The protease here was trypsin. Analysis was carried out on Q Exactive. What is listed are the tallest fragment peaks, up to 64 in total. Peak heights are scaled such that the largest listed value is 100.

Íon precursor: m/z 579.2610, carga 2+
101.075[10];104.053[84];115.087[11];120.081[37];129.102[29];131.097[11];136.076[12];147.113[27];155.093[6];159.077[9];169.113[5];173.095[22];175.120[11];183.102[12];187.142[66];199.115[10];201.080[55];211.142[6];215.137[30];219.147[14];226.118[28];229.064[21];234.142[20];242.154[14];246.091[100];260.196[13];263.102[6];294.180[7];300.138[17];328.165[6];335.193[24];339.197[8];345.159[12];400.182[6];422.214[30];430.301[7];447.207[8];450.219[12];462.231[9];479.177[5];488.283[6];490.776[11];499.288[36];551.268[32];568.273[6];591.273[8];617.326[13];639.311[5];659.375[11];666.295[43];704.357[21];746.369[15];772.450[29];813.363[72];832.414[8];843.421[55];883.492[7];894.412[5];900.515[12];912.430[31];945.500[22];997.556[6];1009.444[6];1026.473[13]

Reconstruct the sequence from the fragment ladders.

The precursor appears at m/z 579.2610 with charge 2+; its neutral mass is 1156.507 Da.

Beginning at water plus a proton (19.018), read the y ions from the C-terminus:
y1 147.113: +128.095 = K
y2 234.142: +87.029 = S
y3 335.193: +101.051 = T
y4 450.219: +115.026 = D
y5 551.268: +101.049 = T
y6 666.295: +115.027 = D
y7 813.363: +147.068 = F
y8 912.430: +99.067 = V
y9 1026.473: +114.043 = N
Remainder from the last y ion to MH+: 131.04 = M

b series, reading in from the N-terminus, initial value a proton (1.007):
b2 246.091: +245.084 = possibly M + N
b3 345.159: +99.068 = V

With a calculated mass of 1156.507 Da, MNVFDTDTSK is the matched peptide.

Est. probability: 99%
Peak assignments: y1 147.113; y2 234.142; y3 335.193; y4 450.219; y5 551.268; y6 666.295; y7 813.363; y8 912.430; y9 1026.473; b2 246.091; b3 345.159; y1-18 129.102; y8-18 894.412; y9-17 1009.444; b2-17 229.064; int(FD) 263.102; int(FDTD) 479.177; imm M 104.053; imm F 120.081